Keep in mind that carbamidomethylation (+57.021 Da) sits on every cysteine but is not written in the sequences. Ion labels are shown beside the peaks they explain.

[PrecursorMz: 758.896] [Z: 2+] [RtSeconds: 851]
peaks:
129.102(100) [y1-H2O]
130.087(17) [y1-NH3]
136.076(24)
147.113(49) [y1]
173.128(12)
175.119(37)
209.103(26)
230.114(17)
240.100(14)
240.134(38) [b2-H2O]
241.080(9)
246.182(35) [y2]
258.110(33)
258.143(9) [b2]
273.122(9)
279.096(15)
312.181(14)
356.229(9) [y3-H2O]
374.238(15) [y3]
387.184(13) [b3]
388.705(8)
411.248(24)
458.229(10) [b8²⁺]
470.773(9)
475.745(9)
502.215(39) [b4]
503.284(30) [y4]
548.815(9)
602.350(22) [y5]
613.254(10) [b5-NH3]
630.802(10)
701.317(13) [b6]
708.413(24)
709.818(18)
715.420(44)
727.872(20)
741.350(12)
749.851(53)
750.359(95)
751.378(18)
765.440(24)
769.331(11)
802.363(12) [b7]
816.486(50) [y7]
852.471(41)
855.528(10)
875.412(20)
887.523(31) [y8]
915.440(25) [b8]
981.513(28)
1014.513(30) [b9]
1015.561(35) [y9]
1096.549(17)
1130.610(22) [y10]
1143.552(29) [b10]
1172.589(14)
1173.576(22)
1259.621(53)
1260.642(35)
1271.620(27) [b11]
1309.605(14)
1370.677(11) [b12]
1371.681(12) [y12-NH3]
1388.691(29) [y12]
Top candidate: KEEDQATLVEQVK (confidence 99%)
Modifications: none; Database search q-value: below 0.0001; Precursor neutral mass: 1515.777 Da; Residues the ladder does not order: none

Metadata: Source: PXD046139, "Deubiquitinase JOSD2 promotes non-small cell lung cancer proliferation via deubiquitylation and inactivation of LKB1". Species: Homo sapiens. Digestion protease: trypsin. Acquisition: HCD on Q Exactive Plus.